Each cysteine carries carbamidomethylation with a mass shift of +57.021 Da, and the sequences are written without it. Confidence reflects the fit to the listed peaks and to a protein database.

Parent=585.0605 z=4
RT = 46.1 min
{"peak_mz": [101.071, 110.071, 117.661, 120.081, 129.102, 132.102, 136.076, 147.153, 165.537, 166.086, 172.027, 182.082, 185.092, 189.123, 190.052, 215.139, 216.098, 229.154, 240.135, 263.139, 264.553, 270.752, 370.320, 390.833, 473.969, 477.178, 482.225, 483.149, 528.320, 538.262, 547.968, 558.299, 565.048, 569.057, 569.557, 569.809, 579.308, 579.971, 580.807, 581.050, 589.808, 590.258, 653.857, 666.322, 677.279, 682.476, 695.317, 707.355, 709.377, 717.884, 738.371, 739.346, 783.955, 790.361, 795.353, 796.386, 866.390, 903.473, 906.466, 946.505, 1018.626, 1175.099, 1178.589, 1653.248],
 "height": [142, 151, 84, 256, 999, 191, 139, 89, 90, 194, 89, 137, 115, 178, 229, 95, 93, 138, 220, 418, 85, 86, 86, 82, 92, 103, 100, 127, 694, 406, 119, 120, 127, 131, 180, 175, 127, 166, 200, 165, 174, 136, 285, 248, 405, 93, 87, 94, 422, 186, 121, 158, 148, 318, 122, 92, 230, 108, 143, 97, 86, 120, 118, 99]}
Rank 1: [+42.0106]-M[+15.9949]EKTELIQKAKLAEQAERY
ID confidence: 0.99
Lower-ranked matches: none in contention
PTMs: acetylation on the N-terminus and oxidation on M1
Theoretical neutral mass: 2336.2046 Da
Precursor mass error: +3.5 ppm
Protein: 14-3-3 protein theta (YWHAQ, P27348)
Organism: Homo sapiens
Neutral mass: 2336.213 Da
Fragment ions: y12-NH3++ (709.377) | y4+ (538.262) | b5+ (677.279) | b6+ (790.361) | y11++ (653.857) | y5+ (666.322) | y7+ (866.390) | b1+ (190.052) | p-NH3++++ (580.807) | y12++ (717.884) | y10++ (589.808) | immonium Q (101.071) | immonium Y (136.076) | y1+ (182.082) | p-CH4SO++++ (569.057) | y6+ (795.353)

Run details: The sample was obtained from Homo sapiens. Method used for fragmentation: HCD.